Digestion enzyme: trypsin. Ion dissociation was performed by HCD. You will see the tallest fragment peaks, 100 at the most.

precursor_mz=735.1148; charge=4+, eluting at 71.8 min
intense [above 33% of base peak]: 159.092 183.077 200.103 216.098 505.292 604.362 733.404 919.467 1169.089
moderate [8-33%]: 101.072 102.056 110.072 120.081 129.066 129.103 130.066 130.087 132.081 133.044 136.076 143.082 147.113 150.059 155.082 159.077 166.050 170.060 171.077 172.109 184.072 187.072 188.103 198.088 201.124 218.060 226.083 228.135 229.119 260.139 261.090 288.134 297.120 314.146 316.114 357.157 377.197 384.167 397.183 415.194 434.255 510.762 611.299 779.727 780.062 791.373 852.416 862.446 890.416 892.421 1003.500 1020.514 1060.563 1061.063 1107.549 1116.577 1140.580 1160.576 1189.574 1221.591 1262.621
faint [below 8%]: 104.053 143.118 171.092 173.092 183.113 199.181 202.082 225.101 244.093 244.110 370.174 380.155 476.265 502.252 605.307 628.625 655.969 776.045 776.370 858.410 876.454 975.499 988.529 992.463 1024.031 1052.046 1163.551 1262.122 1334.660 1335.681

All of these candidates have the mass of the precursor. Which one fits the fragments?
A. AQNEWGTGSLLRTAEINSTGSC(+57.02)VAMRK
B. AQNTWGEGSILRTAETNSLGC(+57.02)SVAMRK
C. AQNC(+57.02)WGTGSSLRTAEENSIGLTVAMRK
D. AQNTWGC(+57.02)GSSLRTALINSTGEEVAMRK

Which one? D, AQNTWGC(+57.02)GSSLRTALINSTGEEVAMRK.

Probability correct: 0.99
Interpreted peaks:
200.103 → b2
159.092 → immonium W
919.467 → y8
183.077 → b2-NH3
1169.089 → y22²⁺
216.098 → int NT
505.292 → y4
733.404 → y6
604.362 → y5
1221.591 → y11
129.103 → y1-H2O
1107.549 → y10
1020.514 → y9
102.056 → immonium E
1061.063 → y20²⁺ M+1
147.113 → y1
188.103 → int NT-CO
1060.563 → y20²⁺
260.139 → int TW-CO
862.446 → y7
133.044 → immonium C(cam)
780.062 → y22³⁺ M+1
101.072 → immonium Q
155.082 → int TA-H2O
1140.580 → y21²⁺
198.088 → int NT-H2O
314.146 → b3
187.072 → int GE
228.135 → int IN
1262.621 → y23²⁺ M+1
1160.576 → y22-NH3²⁺
297.120 → b3-NH3
229.119 → int EV
510.762 → y9²⁺
201.124 → int SL
130.087 → y1-NH3
184.072 → int NS-H2O
415.194 → b4
288.134 → int TW
397.183 → b4-H2O
611.299 → y11²⁺
172.109 → a2
779.727 → y22³⁺
159.077 → int TG
218.060 → int GC(+57.02)
434.255 → y3
316.114 → int GEE
244.110 → int WG
502.252 → y9-NH3²⁺
104.053 → immonium M
988.529 → y18²⁺
202.082 → int NS
173.092 → int TA
1052.046 → y20-NH3²⁺
1262.122 → y23²⁺
183.113 → int SL-H2O